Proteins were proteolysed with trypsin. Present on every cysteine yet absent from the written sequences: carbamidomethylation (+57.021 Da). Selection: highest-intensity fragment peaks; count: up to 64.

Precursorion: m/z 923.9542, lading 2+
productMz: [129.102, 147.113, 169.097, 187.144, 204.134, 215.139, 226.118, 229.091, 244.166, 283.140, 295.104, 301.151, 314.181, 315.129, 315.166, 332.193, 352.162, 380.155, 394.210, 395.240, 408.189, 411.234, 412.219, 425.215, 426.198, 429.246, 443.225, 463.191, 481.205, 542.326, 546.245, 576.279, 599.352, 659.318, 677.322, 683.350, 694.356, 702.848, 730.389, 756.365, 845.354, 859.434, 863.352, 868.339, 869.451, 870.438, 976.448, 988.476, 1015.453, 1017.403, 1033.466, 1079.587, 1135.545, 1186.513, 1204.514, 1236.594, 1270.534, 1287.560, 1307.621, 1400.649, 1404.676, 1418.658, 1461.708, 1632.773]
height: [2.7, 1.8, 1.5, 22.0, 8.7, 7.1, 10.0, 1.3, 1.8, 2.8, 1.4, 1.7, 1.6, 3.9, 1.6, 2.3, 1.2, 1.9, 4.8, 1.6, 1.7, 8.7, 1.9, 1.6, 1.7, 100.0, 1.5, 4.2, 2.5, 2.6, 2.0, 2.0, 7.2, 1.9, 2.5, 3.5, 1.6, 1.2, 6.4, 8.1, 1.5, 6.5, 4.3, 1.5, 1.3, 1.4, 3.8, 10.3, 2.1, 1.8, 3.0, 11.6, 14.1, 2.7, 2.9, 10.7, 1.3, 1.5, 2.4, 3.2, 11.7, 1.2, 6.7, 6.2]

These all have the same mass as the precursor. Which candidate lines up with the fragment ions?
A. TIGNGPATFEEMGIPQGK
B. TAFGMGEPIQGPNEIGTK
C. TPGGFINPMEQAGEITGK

The answer is A. Matched b and y ions by option: 19 for A, 1 for B and 3 for C.

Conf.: almost certain
Fragment ions:
429.246,y4
187.144,a2
1135.545,y10
1404.676,y13
1236.594,y11
988.476,b10
226.118,int. PQ
204.134,y2
411.234,y4-18
599.352,y6
215.139,b2
1461.708,y14
859.434,b9
730.389,y7
1632.773,y16
1400.649,b14-18
283.140,int. PQG
129.102,y1-18
542.326,y5
1307.621,y12
332.193,y3
412.219,y4-17
244.166,a3
147.113,y1
426.198,b5-17
314.181,y3-18
315.166,y3-17
694.356,b8-18
425.215,b5-18
1287.560,b13-18
169.097,int. PA
443.225,b5
229.091,int. GNG
1418.658,b14
702.848,y13^2+